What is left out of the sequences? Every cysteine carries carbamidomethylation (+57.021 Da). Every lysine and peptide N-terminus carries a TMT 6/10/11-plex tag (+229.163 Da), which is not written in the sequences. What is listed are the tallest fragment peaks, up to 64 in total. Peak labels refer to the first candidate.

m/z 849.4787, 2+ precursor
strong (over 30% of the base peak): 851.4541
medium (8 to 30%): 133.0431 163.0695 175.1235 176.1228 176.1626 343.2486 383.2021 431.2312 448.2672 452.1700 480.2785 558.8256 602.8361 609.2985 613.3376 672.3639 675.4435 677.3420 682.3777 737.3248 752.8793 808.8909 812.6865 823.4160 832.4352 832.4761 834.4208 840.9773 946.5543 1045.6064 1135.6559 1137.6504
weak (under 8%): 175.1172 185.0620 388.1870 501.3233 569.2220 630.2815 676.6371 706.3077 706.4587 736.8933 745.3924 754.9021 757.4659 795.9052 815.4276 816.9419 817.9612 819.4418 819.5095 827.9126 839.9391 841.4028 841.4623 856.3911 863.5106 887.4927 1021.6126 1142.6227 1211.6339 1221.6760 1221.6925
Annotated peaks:
- 175.1172: y1
- 613.3376: y6
- 1021.6126: y10
- 1135.6559: y11
- 448.2672: b2
- 677.3420: b4
- 887.4927: b6
- 1142.6227: b9
- 840.9773: p-NH3++
Peptide: FADNPIVVGGPQVR
Match probability: 90%
Lower-ranked matches: nothing close
Elemental formula: C74[13C]4H125N20[15N]O21
Monoisotopic mass: 1696.9463 Da
Precursor error: -2.1 ppm
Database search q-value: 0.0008
Protein match: Protein kinase domain-containing protein (HaLaN_12769, A0A699ZAV7)
Position in protein: 80-93

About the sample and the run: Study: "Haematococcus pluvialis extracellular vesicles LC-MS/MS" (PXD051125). Conditions of this sample: organism: Haematococcus pluvialis; material: extracellular vesicles from culture medium; treatment: high light (350 µmol/m2/s) and sodium acetate (45 mM) stress; extract: exosome protein extraction kit, tryptic peptides; method: TMT labelling, HPLC fractionation, LC-MS/MS. The proteins underwent trypsin digestion.